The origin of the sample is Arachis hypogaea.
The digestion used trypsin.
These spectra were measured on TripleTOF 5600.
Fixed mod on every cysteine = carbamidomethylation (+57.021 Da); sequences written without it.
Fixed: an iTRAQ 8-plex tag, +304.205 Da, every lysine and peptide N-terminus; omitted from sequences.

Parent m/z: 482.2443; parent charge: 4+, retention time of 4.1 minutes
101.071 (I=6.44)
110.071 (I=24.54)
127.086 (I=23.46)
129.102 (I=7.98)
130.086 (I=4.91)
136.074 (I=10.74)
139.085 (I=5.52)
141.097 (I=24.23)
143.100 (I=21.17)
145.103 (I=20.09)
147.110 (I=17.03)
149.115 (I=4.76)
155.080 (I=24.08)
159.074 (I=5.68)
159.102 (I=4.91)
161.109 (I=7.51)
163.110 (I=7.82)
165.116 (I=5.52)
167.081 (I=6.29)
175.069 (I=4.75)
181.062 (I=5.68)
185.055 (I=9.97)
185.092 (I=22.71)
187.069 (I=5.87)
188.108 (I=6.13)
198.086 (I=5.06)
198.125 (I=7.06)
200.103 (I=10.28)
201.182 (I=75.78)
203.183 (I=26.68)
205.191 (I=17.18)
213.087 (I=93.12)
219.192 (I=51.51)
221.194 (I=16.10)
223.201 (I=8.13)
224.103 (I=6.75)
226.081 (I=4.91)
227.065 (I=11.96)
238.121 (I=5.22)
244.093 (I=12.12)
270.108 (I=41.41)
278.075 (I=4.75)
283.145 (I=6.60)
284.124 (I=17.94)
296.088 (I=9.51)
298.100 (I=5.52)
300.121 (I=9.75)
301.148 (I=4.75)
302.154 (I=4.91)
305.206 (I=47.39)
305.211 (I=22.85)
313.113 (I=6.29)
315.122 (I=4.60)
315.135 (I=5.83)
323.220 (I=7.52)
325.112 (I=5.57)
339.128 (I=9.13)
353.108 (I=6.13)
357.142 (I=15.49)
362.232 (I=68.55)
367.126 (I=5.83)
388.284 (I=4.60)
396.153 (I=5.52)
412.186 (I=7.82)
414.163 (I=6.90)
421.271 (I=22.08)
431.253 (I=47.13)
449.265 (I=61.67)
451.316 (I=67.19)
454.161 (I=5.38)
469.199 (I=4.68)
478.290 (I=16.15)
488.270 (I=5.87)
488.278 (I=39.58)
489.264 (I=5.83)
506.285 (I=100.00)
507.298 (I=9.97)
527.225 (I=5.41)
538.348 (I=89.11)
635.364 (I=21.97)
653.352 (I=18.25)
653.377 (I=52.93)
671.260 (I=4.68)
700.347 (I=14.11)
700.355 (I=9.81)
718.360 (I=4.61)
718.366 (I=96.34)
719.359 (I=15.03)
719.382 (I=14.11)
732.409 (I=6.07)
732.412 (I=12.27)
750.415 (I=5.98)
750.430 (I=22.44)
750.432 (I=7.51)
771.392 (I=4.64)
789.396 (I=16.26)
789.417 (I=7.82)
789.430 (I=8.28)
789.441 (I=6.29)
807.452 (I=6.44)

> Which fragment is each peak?
mz,ion
451.32,y1 +K
538.35,y2 +S
653.38,y3 +D
750.43,y4 +P
807.45,y5 +G
362.23,b1 +G
449.27,b2 +S
506.29,b3 +G
718.37,b5 +PD
789.40,b6 +A
635.36,y3-H2O
732.41,y4-H2O
789.44,y5-H2O
431.25,b2-H2O
488.28,b3-H2O
700.36,b5-H2O
771.39,b6-H2O
421.27,a2
478.29,a3
127.09,int. GP-CO
155.08,int. GP
159.07,int. DA-CO
185.09,int. PD-CO
187.07,int. DA
200.10,int. AQ
213.09,int. PD
244.09,int. QD
270.11,int. GPD
284.12,int. PDA
357.14,int. SGPD
101.07,imm(Q)
305.21,intact tag

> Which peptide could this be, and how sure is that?
GSGPDAQDSGPDSK
P(correct): 99%

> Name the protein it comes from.
Uncharacterized protein (Ahy_A07g037359, A0A445CIH8), residues 405 to 418.

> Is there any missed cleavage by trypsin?
There are none.

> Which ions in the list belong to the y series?
y1, y2, y3, y4 and y5.